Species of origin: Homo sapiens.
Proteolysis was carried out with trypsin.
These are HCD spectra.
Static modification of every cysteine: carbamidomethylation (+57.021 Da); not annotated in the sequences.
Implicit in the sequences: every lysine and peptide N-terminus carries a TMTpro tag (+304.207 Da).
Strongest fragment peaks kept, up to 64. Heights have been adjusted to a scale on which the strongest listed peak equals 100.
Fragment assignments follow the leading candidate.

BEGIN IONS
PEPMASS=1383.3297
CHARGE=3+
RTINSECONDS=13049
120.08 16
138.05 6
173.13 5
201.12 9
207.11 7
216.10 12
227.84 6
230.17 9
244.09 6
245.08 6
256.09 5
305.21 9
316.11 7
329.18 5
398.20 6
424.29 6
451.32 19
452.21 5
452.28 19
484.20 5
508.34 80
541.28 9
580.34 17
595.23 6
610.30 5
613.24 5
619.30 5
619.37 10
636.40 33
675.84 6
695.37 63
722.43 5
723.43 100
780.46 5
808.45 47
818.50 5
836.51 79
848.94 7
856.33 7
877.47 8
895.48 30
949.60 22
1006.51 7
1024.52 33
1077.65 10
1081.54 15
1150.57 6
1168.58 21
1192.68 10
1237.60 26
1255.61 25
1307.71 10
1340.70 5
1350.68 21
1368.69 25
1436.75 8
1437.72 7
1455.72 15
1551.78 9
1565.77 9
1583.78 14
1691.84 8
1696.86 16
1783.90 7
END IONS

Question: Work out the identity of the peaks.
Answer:
| m/z | ion |
|---|---|
| 451.32 | y1 |
| 508.34 | y2 |
| 636.40 | y3 |
| 723.43 | y4 |
| 836.51 | y5 |
| 949.60 | y6 |
| 1077.65 | y7 |
| 1192.68 | y8 |
| 1307.71 | y9 |
| 1436.75 | y10 |
| 1551.78 | y11 |
| 452.28 | b1 |
| 580.34 | b2 |
| 695.37 | b3 |
| 808.45 | b4 |
| 895.48 | b5 |
| 1024.52 | b6 |
| 1081.54 | b7 |
| 1168.58 | b8 |
| 1255.61 | b9 |
| 1368.69 | b10 |
| 1455.72 | b11 |
| 1583.78 | b12 |
| 1696.86 | b13 |
| 1783.90 | b14 |
| 619.37 | y3-NH3 |
| 818.50 | y5-H2O |
| 1691.84 | y13-H3PO4 |
| 877.47 | b5-H2O |
| 1006.51 | b6-H2O |
| 1150.57 | b8-H2O |
| 1237.60 | b9-H2O |
| 1437.72 | b11-H2O |
| 1565.77 | b12-H2O |
| 424.29 | a1 |
| 780.46 | a4 |
| 1340.70 | a10 |
| 173.13 | internal LS-CO |
| 201.12 | internal LS |
| 216.10 | internal SQ |
| 244.09 | internal QD |
| 245.08 | internal ED |
| 316.11 | internal AED |
| 329.18 | internal ISQ |
| 120.08 | immonium F |
| 305.21 | cleaved tag |

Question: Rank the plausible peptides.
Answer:
1. FQDLSEGSSISQLSFAEDIS[Phospho]ADEDDQILSQGK 95%

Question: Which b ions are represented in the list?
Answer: b1, b2, b3, b4, b5, b6, b7, b8, b9, b10, b11, b12, b13 and b14.

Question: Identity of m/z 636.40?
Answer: The signal at m/z 636.40 is annotated y3: the last 3 residues (QGK), charge 1+.